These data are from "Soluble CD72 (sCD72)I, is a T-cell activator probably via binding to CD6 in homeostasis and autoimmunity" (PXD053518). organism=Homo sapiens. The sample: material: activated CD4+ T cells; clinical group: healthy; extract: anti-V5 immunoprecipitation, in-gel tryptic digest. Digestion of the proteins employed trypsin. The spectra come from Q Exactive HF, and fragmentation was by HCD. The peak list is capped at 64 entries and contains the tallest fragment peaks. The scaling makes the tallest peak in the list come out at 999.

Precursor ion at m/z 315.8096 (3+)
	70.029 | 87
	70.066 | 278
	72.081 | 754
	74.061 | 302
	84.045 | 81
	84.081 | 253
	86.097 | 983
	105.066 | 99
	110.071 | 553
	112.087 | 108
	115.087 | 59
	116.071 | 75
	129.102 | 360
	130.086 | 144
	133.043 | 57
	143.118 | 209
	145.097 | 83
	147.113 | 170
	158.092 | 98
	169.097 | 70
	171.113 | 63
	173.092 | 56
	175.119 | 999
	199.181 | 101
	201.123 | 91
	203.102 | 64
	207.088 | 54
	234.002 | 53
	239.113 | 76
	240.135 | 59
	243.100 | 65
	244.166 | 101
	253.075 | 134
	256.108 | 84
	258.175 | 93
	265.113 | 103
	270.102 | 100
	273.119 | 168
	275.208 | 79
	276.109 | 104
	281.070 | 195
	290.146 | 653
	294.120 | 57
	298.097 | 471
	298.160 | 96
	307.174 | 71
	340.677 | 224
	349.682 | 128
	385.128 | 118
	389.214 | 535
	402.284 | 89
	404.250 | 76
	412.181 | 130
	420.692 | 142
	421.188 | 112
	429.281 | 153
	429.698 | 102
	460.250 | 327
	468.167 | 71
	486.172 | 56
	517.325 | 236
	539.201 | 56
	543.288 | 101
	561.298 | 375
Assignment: SC(+57.02)HTAVDR
Certainty: good
Lower-ranked matches: n/a
Backbone bonds with an ion: 7 of 7
Order not fixed by the main ion series: none
What each peak is:
y1 175.119
y2 290.146
y3 389.214
y4 460.250
y5 561.298
y6++ 349.682
y7++ 429.698
b3 385.128
b4 486.172
y1-NH3 158.092
y2-NH3 273.119
y5-H2O 543.288
y6-H2O++ 340.677
y7-H2O++ 420.692
y7-NH3++ 421.188
b4-H2O 468.167
b5-H2O 539.201
b5-H2O++ 270.102
int AV-CO 143.118
int TA-CO 145.097
int AV 171.113
int TA 173.092
int HT 239.113
int C(+57.02)H 298.097
immonium V 72.081
immonium T 74.061
immonium H 110.071
immonium R-NH3 112.087
immonium C(cam) 133.043